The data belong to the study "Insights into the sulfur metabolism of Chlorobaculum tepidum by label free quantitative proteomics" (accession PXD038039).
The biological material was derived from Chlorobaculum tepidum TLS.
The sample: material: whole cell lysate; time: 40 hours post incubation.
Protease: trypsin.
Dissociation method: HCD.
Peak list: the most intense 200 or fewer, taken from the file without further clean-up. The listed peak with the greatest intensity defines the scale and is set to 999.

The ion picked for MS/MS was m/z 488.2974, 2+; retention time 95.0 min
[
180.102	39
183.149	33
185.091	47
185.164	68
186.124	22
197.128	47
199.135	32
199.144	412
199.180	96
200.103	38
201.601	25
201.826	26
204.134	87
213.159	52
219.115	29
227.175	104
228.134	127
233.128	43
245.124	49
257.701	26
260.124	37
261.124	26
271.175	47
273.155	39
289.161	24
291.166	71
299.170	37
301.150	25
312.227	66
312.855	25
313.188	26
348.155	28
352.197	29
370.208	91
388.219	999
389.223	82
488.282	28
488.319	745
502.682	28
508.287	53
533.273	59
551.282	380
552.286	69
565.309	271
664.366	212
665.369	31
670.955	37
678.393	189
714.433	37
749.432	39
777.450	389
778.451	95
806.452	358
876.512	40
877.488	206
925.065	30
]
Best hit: VVLLYPSGK (confident)
Mods: none; Formula: C47H78N10O12; Calculated mass: 974.5801 Da; Mass error: +0.2 ppm; Matched intensity: 57%; Bond coverage: 7 of 8; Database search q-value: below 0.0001; Species: Chlorobaculum tepidum; Order not shown by the fragments: G8-K9
Ions assigned: 388.219 (y4), 199.144 (b2), 777.450 (y7), 551.282 (y5), 664.366 (y6), 227.175 (int(LL)), 199.180 (int(LL-CO)), 778.451 (y7 M+1), 370.208 (y4-H2O), 204.134 (y2), 389.223 (y4 M+1), 291.166 (y3), 552.286 (y5 M+1), 185.164 (int(VL-CO)), 312.227 (b3), 533.273 (y5-H2O), 213.159 (int(VL)), 185.091 (int(PS)), 233.128 (int(YP-CO)), 876.512 (y8), 273.155 (y3-H2O), 665.369 (y6 M+1), 348.155 (int(YPS)), 261.124 (int(YP)), 186.124 (y2-H2O)
Probable second peptide in the scan: VAGAIGFSVR (2+), giving 228.134 (b3), 299.170 (b4), 508.287 (y4), 565.309 (y5), 678.393 (y6), 749.432 (y7), 806.452 (y8), 877.488 (y9)